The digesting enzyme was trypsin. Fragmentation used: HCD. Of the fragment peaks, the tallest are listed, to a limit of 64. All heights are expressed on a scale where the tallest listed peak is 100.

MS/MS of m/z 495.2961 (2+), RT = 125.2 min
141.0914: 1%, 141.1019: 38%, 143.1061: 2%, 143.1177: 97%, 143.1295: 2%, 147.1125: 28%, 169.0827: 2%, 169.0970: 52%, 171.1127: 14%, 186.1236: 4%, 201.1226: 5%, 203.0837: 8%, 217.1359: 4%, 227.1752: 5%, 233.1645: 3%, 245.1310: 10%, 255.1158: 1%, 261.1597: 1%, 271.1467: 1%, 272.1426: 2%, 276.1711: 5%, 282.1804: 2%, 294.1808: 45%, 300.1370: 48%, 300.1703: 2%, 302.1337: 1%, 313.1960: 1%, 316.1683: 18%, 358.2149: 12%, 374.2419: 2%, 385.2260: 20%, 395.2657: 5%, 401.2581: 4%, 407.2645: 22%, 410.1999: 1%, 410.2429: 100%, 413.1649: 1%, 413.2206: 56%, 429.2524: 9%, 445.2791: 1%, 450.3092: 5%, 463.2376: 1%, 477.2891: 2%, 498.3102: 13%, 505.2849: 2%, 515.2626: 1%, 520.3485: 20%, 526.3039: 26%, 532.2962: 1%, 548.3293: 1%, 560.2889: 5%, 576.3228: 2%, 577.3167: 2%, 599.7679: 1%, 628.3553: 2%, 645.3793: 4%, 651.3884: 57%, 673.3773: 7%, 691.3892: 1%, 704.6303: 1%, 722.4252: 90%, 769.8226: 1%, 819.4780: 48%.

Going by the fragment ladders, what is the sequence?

The uncharged mass of the precursor at m/z 495.2961 (2+) is 988.578 Da.

y series, reading in from the C-terminus, initial value water plus a proton (19.018):
y1 147.1125: +128.0947 = K
y2 294.1808: +147.0683 = F
y3 407.2645: +113.0837 = L/I
y4 520.3485: +113.0840 = L/I
y5 651.3884: +131.0399 = M
y6 722.4252: +71.0368 = A
y7 819.4780: +97.0528 = P
Going from the last y ion to the whole peptide (MH+): 170.11 = a gap (could be A + V, or G + L/I, in either order)

Together the steps give [gap 170.11]PAMLLFK, with each open stretch written as its mass. L = Leu or Ile.

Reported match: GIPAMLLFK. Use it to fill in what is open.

170.11 = GI (calculated 170.106)
Calculated mass 988.578 Da; observed 988.578 Da.

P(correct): 0.99
Peaks accounted for:
- 141.1019: int. PA-CO
- 143.1177: a2
- 147.1125: y1
- 169.0970: int. PA
- 171.1127: b2
- 203.0837: int. AM
- 217.1359: int. ML-CO
- 227.1752: int. LL
- 233.1645: int. LF-CO
- 245.1310: int. ML
- 261.1597: int. LF
- 276.1711: y2-H2O
- 282.1804: int. IPA
- 294.1808: y2
- 300.1370: int. PAM
- 316.1683: int. AML
- 358.2149: int. MLL
- 374.2419: int. LLF
- 407.2645: y3
- 410.2429: y7^2
- 413.2206: int. IPAM
- 429.2524: int. AMLL
- 505.2849: int. MLLF
- 520.3485: y4
- 526.3039: int. PAMLL
- 651.3884: y5
- 673.3773: int. PAMLLF
- 722.4252: y6
- 819.4780: y7